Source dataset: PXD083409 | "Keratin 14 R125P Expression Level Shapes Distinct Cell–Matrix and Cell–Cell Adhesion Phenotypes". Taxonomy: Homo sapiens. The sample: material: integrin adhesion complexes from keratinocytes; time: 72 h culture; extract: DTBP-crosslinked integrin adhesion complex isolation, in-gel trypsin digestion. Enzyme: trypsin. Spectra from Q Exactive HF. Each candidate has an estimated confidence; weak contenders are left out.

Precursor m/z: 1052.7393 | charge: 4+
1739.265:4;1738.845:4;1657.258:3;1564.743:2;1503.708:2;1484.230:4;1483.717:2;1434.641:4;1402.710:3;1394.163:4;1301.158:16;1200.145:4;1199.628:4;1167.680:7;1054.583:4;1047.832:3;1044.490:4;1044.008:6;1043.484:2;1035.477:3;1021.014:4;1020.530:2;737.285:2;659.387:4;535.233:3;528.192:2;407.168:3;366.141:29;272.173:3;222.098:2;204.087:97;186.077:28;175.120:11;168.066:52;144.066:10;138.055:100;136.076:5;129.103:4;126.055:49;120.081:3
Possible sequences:
1. KIESINQQLLPLGNISDNMDR plus an N-glycan near 1810 Da; its composition is open [0.90]
Annotation: 138.055 (ox HexNAc fragment), 144.066 (ox HexNAc fragment), 168.066 (ox HexNAc-2H2O), 175.120 (y(1)), 186.077 (ox HexNAc-H2O), 204.087 (ox HexNAc), 366.141 (ox HexHexNAc), 528.192 (ox Hex2HexNAc), 535.233 (y(4)), 737.285 (y(6)), 1167.680 (b(10)), 1199.628 (Y0++), 1301.158 (Y1++), 1402.710 (Y2++)